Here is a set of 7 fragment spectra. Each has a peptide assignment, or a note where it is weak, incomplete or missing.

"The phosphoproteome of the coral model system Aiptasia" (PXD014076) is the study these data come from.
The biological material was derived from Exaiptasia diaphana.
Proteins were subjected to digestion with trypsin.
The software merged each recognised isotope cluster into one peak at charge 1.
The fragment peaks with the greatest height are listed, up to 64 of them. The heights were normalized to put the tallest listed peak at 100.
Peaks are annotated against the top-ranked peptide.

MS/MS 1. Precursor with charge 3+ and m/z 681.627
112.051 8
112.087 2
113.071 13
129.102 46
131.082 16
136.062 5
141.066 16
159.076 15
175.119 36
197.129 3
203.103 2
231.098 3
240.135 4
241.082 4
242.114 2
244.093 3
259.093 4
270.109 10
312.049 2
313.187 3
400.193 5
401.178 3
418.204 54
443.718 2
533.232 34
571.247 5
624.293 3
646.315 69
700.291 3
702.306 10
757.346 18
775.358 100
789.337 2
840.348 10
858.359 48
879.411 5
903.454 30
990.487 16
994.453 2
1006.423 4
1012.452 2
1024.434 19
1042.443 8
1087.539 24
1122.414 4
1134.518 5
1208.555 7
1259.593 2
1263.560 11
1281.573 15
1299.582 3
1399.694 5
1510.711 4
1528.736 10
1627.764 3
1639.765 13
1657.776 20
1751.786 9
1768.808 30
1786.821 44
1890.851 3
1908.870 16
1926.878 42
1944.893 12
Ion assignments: 175.119 is y1+ +R, 418.204 is y3+ +QD, 533.232 is y4+ +D, 646.315 is y5+ +I, 775.358 is y6+ +E, 903.454 is y7+ +K, 990.487 is y8+ +S, 1087.539 is y9+ +P, 159.076 is b2+ +GT, 702.306 is b6+, 789.337 is b7+ +S, 400.193 is y3-H2O+, 401.178 is y3-NH3+, 757.346 is y6-H2O+, 443.718 is y7-NH3++, 1399.694 is y12-H3PO4+, 1528.736 is y13-H3PO4+, 1657.776 is y14-H3PO4+, 1786.821 is y15-H3PO4+, 141.066 is b2-H2O+, 270.109 is b3-H2O+, 858.359 is b8-H3PO4+, 1042.443 is b10-H3PO4+, 1122.414 is b10-H2O+, 1299.582 is b12-H3PO4+, 131.082 is a2+, 203.103 is internal TE-CO, 231.098 is internal TE, 241.082 is internal EE-H2O, 244.093 is internal DQ, 259.093 is internal EE, 313.187 is internal PSK, 112.087 is R-NH3 immonium
Possible sequences: {"GTEEERSS[Phospho]PSKEIDQDR": 0.95}
Mods: phosphorylation on S8
Elemental formula: C77H128N25O38P
Intensity explained: 67%

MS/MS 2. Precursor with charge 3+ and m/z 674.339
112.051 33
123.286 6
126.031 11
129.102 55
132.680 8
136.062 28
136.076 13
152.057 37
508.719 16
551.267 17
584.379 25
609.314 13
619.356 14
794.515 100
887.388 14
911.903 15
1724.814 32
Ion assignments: 584.379 is y5+, 794.515 is y7+ +PL, 129.102 is y1-H2O+, 508.719 is b9-H3PO4++
Possible sequences: {"KS[Phospho]PSKDEDM[Oxidation]LPLPLQVK": 0.45, "KSPS[Phospho]KDEDM[Oxidation]LPLPLQVK": 0.15, "another sequence or form": 0.40}
The fragments leave the site open.

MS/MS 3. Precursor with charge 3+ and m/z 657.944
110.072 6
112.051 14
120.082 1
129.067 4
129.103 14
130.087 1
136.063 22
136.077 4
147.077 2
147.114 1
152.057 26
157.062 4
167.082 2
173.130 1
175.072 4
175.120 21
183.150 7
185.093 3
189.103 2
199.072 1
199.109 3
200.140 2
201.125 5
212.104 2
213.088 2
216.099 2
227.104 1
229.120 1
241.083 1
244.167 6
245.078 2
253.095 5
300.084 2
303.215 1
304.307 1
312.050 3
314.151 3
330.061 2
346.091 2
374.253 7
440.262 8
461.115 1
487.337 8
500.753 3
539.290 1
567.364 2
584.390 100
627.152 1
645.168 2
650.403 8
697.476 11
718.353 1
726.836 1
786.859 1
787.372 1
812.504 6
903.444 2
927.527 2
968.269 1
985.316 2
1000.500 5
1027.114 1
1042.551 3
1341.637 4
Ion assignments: 175.120 is y1+ +R, 303.215 is y2+ +K, 374.253 is y3+ +A, 487.337 is y4+ +L, 584.390 is y5+ +P, 697.476 is y6+ +I, 812.504 is y7+ +D, 927.527 is y8+ +D, 1042.551 is y9+ +D, 175.072 is b2+ +SS, 567.364 is y5-NH3+, 1341.637 is y12-H3PO4+, 157.062 is b2-H2O+, 147.077 is a2+, 200.140 is internal AK, 201.125 is internal DI-CO, 216.099 is internal SQ, 229.120 is internal DI, 346.091 is internal DDD, 461.115 is internal DDDD
Possible sequences: {"SSQTES[Phospho]DDDDDIPLAKR": 0.70, "SSQT[Phospho]ESDDDDDIPLAKR": 0.20, "SS[Phospho]QTESDDDDDIPLAKR": 0.05}
The fragments leave the site open.

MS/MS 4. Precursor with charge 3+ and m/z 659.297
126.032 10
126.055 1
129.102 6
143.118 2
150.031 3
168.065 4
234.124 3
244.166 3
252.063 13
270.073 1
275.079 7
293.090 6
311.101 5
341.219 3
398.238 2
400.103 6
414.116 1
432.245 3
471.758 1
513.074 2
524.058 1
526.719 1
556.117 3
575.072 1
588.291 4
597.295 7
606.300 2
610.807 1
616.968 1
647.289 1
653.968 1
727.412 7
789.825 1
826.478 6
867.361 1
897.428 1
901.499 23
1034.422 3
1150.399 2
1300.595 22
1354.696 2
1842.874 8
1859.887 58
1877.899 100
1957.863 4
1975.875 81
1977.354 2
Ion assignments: 244.166 is y2+ +PK, 341.219 is y3+ +P, 398.238 is y4+ +G, 727.412 is y7+ +SNK, 826.478 is y8+ +V, 1150.399 is b10+, 789.825 is b14++, 129.102 is y1-H2O+, 1354.696 is y13-H3PO4+, 526.719 is b10-H3PO4++, 1975.875 is parent+
Possible sequences: {"[Gln->pyro-Glu]-QSSTHSS[Phospho]KEDVSNKGPPK": 0.30, "[Gln->pyro-Glu]-QSSTHS[Phospho]SKEDVSNKGPPK": 0.30, "[Gln->pyro-Glu]-QSS[Phospho]THSSKEDVSNKGPPK": 0.15, "[Gln->pyro-Glu]-QS[Phospho]STHSSKEDVSNKGPPK": 0.10, "another sequence or form": 0.15}
The fragments leave the site open.

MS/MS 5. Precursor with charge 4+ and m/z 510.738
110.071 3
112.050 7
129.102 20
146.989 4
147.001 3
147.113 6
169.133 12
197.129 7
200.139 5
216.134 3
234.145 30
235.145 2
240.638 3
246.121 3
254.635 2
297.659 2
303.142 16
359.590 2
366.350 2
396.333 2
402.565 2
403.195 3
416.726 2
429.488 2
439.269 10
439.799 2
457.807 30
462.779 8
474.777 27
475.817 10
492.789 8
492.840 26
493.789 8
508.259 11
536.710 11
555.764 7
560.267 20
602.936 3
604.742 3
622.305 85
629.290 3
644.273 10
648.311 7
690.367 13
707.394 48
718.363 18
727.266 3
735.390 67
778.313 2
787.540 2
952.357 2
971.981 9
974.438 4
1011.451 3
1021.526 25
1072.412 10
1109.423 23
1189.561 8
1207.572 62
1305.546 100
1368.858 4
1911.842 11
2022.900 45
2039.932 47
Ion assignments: 147.113 is y1+ +K, 234.145 is y2+ +S, 560.267 is y5+ +PND, 727.266 is y6+ +S[Phospho], 1109.423 is y10+, 1305.546 is y12+ +PV, 1911.842 is y18+, 508.259 is b5+, 254.635 is b5++, 622.305 is b6+ +N, 735.390 is b7+ +L, 416.726 is b8++ +P, 602.936 is b17+++, 129.102 is y1-H2O+, 216.134 is y2-H2O+, 629.290 is y6-H3PO4+, 1011.451 is y10-H3PO4+, 555.764 is y11-H3PO4++, 1207.572 is y12-H3PO4+, 644.273 is y12-H2O++, 246.121 is b5-NH3++, 303.142 is b6-NH3++, 718.363 is b7-NH3+, 707.394 is a7+, 2039.932 is parent+, 169.133 is internal PV-CO, 197.129 is internal PV, 110.071 is H immonium
Possible sequences: {"KGQGHNLPVGTSHS[Phospho]PNDSK": 0.98}
Mods: phosphorylation on S14
Elemental formula: C81H131N28O32P
Intensity explained: 67%
Protein: Arf-GAP domain-containing protein (A0A913WTF6)

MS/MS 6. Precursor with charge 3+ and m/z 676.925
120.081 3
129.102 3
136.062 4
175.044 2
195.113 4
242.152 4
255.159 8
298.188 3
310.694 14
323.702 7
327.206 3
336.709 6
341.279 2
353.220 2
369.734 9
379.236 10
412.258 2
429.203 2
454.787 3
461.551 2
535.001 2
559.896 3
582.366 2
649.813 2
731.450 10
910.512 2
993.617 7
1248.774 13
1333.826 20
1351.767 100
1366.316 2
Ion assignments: nothing assigned
Possible sequences: not identified

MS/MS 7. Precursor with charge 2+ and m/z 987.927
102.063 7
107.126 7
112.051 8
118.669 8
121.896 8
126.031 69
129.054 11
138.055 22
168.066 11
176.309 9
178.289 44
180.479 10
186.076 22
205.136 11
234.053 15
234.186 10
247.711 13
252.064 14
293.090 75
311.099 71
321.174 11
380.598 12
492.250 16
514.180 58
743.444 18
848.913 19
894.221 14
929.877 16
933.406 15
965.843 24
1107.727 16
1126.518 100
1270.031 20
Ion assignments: nothing assigned
Possible sequences: unassigned